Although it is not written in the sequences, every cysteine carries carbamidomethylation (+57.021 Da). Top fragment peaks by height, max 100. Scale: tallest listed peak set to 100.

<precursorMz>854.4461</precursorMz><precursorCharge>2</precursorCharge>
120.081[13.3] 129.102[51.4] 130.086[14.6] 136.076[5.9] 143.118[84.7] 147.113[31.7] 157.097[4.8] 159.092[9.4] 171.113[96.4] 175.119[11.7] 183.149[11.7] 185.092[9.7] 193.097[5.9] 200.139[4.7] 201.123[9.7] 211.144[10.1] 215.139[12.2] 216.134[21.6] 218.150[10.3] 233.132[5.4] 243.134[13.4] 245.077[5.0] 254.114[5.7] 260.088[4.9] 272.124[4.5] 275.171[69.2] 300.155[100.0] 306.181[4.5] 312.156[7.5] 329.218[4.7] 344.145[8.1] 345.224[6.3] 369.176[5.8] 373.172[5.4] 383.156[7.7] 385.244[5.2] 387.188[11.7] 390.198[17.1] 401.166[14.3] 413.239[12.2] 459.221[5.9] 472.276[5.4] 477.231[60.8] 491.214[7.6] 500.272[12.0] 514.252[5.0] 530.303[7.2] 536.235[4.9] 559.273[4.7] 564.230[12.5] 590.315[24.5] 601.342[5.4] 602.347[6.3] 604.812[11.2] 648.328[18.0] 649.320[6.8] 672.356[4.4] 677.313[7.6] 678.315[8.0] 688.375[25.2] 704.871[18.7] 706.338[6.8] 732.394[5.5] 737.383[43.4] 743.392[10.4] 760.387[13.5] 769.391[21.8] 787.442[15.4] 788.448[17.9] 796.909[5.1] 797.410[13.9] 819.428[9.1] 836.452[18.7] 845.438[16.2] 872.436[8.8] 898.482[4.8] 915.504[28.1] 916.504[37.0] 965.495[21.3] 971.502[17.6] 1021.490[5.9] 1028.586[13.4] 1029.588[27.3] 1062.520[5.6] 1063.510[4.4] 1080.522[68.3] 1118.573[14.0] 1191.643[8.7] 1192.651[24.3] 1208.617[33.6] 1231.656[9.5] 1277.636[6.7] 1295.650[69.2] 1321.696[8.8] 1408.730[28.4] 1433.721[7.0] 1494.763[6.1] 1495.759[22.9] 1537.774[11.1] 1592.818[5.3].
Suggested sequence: GIELSKDEVFISDGAK (confidence 99%)
Modifications: none
Molecular formula: C75H122N18O27
Calculated mass: 1706.8727 Da
Mass error: +2.9 ppm
Bonds covered: 14 of 15
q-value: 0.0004
Protein match: LL-diaminopimelate aminotransferase (dapL1, L7VMI1)
Taxon: Thermoclostridium stercorarium
Residues the ladder does not order: G1-I2
Ions assigned: 120.081 Imm-F; 129.102 y1-18; 130.086 y1-17; 143.118 a2; 147.113 y1; 171.113 b2; 200.139 y2-18; 201.123 y2-17; 215.139 internal IE-28; 216.134 internal SK; 218.150 y2; 243.134 internal IE; 245.077 internal DE; 260.088 internal SDG; 275.171 y3; 300.155 b3; 329.218 internal LSK; 344.145 internal DEV; 373.172 y4-17; 385.244 a4; 390.198 y4; 413.239 b4; 459.221 y5-18; 472.276 a5; 477.231 y5; 491.214 internal DEVF; 500.272 b5; 590.315 y6; 604.812 y11^2; 648.328 y12^2; 704.871 y13^2; 737.383 y7; 743.392 b7; 760.387 y14-18^2; 769.391 y14^2; 819.428 y8-17; 836.452 y8; 845.438 prec-18^2; 872.436 b8; 965.495 y9; 971.502 b9; 1062.520 y10-18; 1080.522 y10; 1118.573 b10; 1208.617 y11; 1231.656 b11; 1277.636 y12-18; 1295.650 y12; 1408.730 y13; 1433.721 b13; 1537.774 y14

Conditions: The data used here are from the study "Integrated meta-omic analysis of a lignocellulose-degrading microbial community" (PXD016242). Sample details: organism: SEM1b microbial consortium (Ruminiclostridium thermocellum, Coprothermobacter proteolyticus, Methanothermobacter thermautotrophicus and others); material: cells from culture; medium: spruce cellulose medium; time: 38 h. Protease: trypsin. Mass spectrometer Q Exactive, fragmentation HCD.